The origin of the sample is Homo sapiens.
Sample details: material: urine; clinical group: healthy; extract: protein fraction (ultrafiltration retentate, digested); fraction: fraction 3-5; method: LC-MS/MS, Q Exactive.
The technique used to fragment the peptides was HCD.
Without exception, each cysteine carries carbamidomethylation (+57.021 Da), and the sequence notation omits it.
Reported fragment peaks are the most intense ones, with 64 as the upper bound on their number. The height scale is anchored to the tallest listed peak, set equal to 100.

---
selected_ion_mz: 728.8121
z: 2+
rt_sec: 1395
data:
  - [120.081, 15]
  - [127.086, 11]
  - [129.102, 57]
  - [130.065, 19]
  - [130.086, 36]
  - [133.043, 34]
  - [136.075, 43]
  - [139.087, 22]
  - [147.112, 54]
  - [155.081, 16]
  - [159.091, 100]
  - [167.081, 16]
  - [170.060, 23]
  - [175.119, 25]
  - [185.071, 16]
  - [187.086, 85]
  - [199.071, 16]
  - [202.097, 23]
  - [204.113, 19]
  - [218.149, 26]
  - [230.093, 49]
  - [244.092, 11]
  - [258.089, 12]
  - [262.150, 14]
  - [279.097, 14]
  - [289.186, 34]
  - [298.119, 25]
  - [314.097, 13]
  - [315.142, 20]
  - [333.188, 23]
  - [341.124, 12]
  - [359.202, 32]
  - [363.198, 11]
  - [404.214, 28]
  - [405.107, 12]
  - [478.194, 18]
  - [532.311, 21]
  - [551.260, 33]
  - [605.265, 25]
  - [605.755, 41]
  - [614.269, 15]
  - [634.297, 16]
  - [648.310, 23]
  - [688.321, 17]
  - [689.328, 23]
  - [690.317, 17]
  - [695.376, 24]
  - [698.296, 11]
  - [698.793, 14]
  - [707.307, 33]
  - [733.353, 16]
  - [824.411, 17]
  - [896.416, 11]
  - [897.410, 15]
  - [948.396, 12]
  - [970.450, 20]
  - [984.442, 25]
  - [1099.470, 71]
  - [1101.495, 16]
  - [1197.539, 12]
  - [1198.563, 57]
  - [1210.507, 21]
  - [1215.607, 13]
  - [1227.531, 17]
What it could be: {"[Carbamyl]-WQDCEYKDAAK": "very high, 99%"}
PTMs: carbamylation on the N-terminus | Elemental formula: C62H89N17O22S | Protein: Kininogen-1 (KNG1, P01042) | Location: 91-101 | Organism: Homo sapiens | Measured neutral mass: 1455.610 Da | Stretches of unproven order: none
Annotated peaks:
- y(1)-H2O, 129.102
- y(1)-NH3, 130.086
- imm C(cam), 133.043
- imm Y, 136.075
- y(1), 147.112
- imm W, 159.091
- a(1), 202.097
- y(2), 218.149
- b(1), 230.093
- internal QD, 244.092
- y(3), 289.186
- b(2)-NH3, 341.124
- y(4), 404.214
- internal DCE, 405.107
- y(5), 532.311
- y(10)-H2O(2+), 605.265
- y(10)-NH3(2+), 605.755
- y(10)(2+), 614.269
- y(6), 695.376
- y(7), 824.411
- y(8), 984.442
- y(9), 1099.470
- y(10)-NH3, 1210.507
- y(10), 1227.531